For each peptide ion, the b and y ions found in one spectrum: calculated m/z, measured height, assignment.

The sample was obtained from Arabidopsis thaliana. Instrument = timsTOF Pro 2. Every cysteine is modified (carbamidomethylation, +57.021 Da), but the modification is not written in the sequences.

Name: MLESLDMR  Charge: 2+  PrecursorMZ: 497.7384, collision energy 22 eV
621.30; 100 (y(5))
421.19; 99 (y(3))
750.35; 82 (y(6))
574.29; 78 (b(5))
306.16; 63 (y(2))
863.43; 62 (y(7))

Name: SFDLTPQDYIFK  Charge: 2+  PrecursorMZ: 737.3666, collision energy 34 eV
910.47; 100 (y(7))
350.13; 55 (b(3))
564.27; 53 (b(5))
685.36; 50 (y(5))
235.11; 45 (b(2))
463.22; 32 (b(4))
1124.60; 27 (y(9))
1011.51; 26 (y(8))
813.41; 23 (y(6))
1239.63; 19 (y(10))

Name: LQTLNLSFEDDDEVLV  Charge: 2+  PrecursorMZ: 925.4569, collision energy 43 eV
770.44; 100 (b(7))
242.15; 84 (b(2))
1167.51; 66 (y(10))
456.28; 63 (b(4))
231.17; 58 (y(2))
683.41; 51 (b(6))
1161.58; 50 (b(10))
1520.68; 49 (b(13))
1391.63; 45 (b(12))
1046.55; 44 (b(9))